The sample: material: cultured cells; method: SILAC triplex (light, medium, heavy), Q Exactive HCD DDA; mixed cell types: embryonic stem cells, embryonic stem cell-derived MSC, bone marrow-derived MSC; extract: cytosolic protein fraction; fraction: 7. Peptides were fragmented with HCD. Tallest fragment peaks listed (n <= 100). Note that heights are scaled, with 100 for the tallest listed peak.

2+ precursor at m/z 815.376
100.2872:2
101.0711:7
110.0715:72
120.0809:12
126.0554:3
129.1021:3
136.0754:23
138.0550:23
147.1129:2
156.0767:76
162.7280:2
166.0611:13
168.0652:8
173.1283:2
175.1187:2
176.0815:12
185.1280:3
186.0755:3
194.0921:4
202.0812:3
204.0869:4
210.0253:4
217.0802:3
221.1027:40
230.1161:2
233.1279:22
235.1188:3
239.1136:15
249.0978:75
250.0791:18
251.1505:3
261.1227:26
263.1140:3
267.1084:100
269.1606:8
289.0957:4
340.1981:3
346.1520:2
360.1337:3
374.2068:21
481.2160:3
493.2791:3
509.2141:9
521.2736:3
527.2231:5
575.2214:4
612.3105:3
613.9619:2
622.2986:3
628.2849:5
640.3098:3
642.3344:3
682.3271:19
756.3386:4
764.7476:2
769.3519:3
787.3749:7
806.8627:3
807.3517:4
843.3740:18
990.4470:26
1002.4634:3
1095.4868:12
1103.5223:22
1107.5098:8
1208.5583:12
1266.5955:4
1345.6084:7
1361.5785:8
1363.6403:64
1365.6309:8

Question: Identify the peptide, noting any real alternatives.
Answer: EHPYLFSQC(cam)QAIH
Estimated probability: 0.99

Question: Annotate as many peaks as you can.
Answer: b2 (267.11); y1 (156.08); b2-H2O (249.10); imm. H (110.07); y11 (1363.64); y8 (990.45); int. PY (261.12); imm. Y (136.08); int. PY-CO (233.13); y9 (1103.52); int. PYL (374.21); y11^2 (682.33); y7 (843.37); a2 (239.11); imm. F (120.08); b4-H2O (509.21); y2 (269.16); b11 (1361.58); imm. Q (101.07); b6 (787.37); y5 (628.28); b4 (527.22); y10 (1266.60); y6 (756.34); int. QC(cam) (289.10); parent-NH3^2 (806.86); int. AI (185.13); b5-H2O (622.30); b5 (640.31); a5 (612.31); b6-H2O (769.35); int. PYLF (521.27); int. C(cam)QA (360.13); b8 (1002.46); int. HP (235.12); y2-H2O (251.15); y3 (340.20); b3-H2O (346.15)